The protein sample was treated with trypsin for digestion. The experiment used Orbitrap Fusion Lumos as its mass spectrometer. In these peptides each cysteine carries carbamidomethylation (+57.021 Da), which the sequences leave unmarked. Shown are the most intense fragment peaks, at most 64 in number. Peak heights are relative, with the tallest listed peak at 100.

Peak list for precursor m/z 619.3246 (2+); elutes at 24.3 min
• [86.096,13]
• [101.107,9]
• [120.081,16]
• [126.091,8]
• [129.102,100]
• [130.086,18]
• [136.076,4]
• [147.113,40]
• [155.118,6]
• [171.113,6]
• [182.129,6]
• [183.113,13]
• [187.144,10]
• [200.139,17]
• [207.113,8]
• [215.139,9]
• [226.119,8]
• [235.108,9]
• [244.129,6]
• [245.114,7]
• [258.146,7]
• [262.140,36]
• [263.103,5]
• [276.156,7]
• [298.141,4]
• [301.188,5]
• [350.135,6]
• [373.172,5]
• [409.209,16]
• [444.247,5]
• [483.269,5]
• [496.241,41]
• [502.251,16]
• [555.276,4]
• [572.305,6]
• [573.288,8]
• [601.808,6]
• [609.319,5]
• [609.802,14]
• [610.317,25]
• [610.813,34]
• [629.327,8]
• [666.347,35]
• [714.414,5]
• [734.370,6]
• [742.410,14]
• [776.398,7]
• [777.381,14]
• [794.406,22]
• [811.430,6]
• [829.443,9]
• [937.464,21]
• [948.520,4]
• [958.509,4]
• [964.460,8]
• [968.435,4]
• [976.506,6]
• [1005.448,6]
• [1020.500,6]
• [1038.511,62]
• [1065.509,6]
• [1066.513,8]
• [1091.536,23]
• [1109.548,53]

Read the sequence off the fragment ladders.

A neutral mass of 1236.635 Da follows from the precursor at m/z 619.3246 with charge 2+.

y ladder from the C-terminus, baseline water + proton = 19.018:
y1 147.113: +128.095 = K
y2 262.140: +115.027 = D
y3 409.209: +147.069 = F
y4 496.241: +87.032 = S
y5 609.319: +113.078 = L/I
y6 666.347: +57.028 = G
y7 794.406: +128.059 = Q
y8 937.464: +143.058 = E(+14.02)
y9 1038.511: +101.047 = T
y10 1109.548: +71.037 = A
Gap from the last y ion to MH+: 128.09 = K

Start at 1.007 (a proton) and follow the b series from the N-terminus:
b2 200.139: +199.132 = a gap consistent with A + K
b3 301.188: +101.049 = T
b4 444.247: +143.059 = E(+14.02)
b5 572.305: +128.058 = Q
b6 629.327: +57.022 = G
b7 742.410: +113.083 = L/I
b8 829.443: +87.033 = S
b9 976.506: +147.063 = F
b10 1091.536: +115.030 = D
Last b -> MH+ - H2O (whole peptide): 128.10 = K

matched_peptide = KATE[Methyl]QGISFDK; calculated_mass = 1236.635 Da. The mass differences alone cannot distinguish L from I.

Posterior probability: 90%
Ions assigned:
86.096,imm L/I
101.107,a1
120.081,imm F
129.102,y1-H2O
130.086,y1-NH3
147.113,y1
171.113,GI internal
182.129,b2-H2O
183.113,b2-NH3
200.139,b2
207.113,SF-CO internal
235.108,SF internal
244.129,y2-H2O
245.114,y2-NH3
258.146,GIS internal
262.140,y2
263.103,FD internal
301.188,b3
350.135,SFD internal
373.172,TE[Methyl]Q internal
409.209,y3
444.247,b4
496.241,y4
555.276,y10++
572.305,b5
609.319,y5
610.317,precursor-H2O++
610.813,precursor-NH3++
629.327,b6
666.347,y6
714.414,a7
742.410,b7
776.398,y7-H2O
777.381,y7-NH3
794.406,y7
811.430,b8-H2O
829.443,b8
937.464,y8
948.520,a9
958.509,b9-H2O
976.506,b9
1020.500,y9-H2O
1038.511,y9
1091.536,b10
1109.548,y10